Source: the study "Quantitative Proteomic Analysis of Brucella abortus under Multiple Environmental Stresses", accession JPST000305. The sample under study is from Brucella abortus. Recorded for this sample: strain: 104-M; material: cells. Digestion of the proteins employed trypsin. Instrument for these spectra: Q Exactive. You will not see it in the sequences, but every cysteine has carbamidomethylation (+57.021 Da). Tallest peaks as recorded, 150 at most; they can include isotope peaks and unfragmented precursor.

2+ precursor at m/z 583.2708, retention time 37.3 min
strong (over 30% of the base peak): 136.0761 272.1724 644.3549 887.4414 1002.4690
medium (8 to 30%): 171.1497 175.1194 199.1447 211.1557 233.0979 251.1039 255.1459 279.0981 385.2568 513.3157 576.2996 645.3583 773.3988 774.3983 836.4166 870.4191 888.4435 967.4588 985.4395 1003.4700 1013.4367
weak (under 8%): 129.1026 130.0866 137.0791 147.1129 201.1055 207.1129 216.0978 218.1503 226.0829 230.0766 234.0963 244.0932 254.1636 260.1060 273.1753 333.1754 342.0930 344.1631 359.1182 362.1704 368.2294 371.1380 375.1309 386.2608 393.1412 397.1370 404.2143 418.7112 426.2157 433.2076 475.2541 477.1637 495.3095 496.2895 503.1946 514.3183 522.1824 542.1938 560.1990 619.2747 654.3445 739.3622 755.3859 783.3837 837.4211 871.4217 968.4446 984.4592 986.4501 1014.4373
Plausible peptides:
1. YDNEMQIPR (confident)
Formula: C49H76N14O17S; Theoretical neutral mass: 1164.5234 Da; Mass error: +3.2 ppm; Intensity explained: 73%; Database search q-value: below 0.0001; Protein: Large ribosomal subunit protein uL5 (rplE, Q57CS0); Organism: Brucella abortus; Precursor neutral mass: 1164.527 Da; Order taken from the database: none
Annotated peaks:
* 175.1194 = y1
* 272.1724 = y2
* 385.2568 = y3
* 513.3157 = y4
* 644.3549 = y5
* 773.3988 = y6
* 887.4414 = y7
* 1002.4690 = y8
* 279.0981 = b2
* 393.1412 = b3
* 522.1824 = b4
* 254.1636 = y2-H2O
* 255.1459 = y2-NH3
* 368.2294 = y3-NH3
* 496.2895 = y4-NH3
* 755.3859 = y6-H2O
* 870.4191 = y7-NH3
* 984.4592 = y8-H2O
* 985.4395 = y8-NH3
* 375.1309 = b3-H2O
* 251.1039 = a2
* 216.0978 = internal-NE-CO
* 226.0829 = internal-NE-H2O
* 230.0766 = internal-DN
* 244.0932 = internal-NE
* 260.1060 = internal-MQ
* 359.1182 = internal-DNE
* 503.1946 = internal-NEMQ
* 136.0761 = immonium Y
* 137.0791 = immonium Y iso1
* 273.1753 = y2 iso1
* 386.2608 = y3 iso1
* 514.3183 = y4 iso1
* 645.3583 = y5 iso1
* 774.3983 = y6 iso1
* 871.4217 = y7-NH3 iso1
* 888.4435 = y7 iso1
* 986.4501 = y8-NH3 iso1
* 1003.4700 = y8 iso1
Probable second peptide in the scan: VVMPYTAADAK (2+), giving y1 147.1129, b2 199.1447, y2 218.1503, y3 333.1754, y4 404.2143, y5 475.2541, y6 576.2996, y7 739.3622, y8 836.4166, y9 967.4588